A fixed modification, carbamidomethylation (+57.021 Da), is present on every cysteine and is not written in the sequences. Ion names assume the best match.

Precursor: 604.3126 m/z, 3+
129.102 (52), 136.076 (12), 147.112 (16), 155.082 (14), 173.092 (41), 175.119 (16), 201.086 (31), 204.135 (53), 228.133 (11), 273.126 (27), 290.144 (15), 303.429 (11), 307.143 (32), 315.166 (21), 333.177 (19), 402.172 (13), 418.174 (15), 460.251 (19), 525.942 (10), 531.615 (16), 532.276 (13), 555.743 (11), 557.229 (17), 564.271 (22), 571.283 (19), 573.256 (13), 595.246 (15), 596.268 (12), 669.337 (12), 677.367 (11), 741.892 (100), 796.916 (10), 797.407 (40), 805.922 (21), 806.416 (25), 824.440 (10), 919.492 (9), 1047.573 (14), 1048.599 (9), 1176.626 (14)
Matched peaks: y1 +K 147.11 | y2 +C 307.14 | y4 +KE 564.27 | y5 +I 677.37 | y6 +F 824.44 | y11²⁺ 741.89 | y12²⁺ +Q 805.92 | b2 +AE 201.09 | y1-H2O 129.10 | y3-H2O 418.17 | y6-H2O 806.42 | y12-H2O²⁺ 796.92 | y12-NH3²⁺ 797.41 | a2 173.09 | immonium Y 136.08
Top candidate: AEQPIRYEFIKECK (secure, 99%)
Formula: C81H127N21O24S
Calculated monoisotopic mass: 1809.9084 Da
Mass error: +4.2 ppm
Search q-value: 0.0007
Source protein: Queuine tRNA-ribosyltransferase (tgt, A0ABM5LZK4)
Residues: 2-15
Species: Bacillus atrophaeus
Observed mass: 1809.916 Da

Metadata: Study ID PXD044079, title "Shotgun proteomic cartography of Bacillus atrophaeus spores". The material is from Bacillus atrophaeus ATCC 9372. Experimental condition: strain: ATCC 9372; material: spores; extract: SDS-PAGE single band, trypsin digest. enzyme=trypsin. The peptides were measured on Q Exactive HF.